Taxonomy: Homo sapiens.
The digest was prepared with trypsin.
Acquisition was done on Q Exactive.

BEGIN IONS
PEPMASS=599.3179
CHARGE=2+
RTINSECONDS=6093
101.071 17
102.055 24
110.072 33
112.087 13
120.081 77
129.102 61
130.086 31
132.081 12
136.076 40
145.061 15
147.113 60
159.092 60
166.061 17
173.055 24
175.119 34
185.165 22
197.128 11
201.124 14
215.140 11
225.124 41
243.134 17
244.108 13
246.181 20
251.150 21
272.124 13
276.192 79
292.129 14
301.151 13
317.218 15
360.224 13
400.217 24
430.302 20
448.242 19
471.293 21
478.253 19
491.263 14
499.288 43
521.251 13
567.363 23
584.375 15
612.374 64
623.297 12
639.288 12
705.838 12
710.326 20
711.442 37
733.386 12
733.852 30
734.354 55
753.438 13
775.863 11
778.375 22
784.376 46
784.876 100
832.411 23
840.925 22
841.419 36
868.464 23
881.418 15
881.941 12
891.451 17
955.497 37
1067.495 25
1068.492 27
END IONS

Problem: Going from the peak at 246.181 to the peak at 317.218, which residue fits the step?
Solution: They sit 71.037 apart, and that matches alanine (A) (residue mass 71.037).

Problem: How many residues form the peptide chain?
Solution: The peptide has 10 residues.

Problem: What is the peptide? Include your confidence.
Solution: (ac)-SLSDWHLAVK (0.99)

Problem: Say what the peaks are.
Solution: [(129.102, "y1-H2O"), (159.092, "Imm-W"), (147.113, "y1"), (225.124, "b2-H2O"), (955.497, "y8"), (110.072, "Imm-H"), (130.086, "y1-NH3"), (102.055, "a1"), (567.363, "y5"), (868.464, "y7"), (430.302, "y4"), (246.181, "y2"), (478.253, "y8++"), (243.134, "b2"), (881.418, "b7"), (317.218, "y3"), (753.438, "y6"), (215.140, "a2")]

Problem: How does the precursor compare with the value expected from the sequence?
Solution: The m/z calculates to 599.3168, so the error is +1.9 ppm.

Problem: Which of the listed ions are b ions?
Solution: b2 and b7.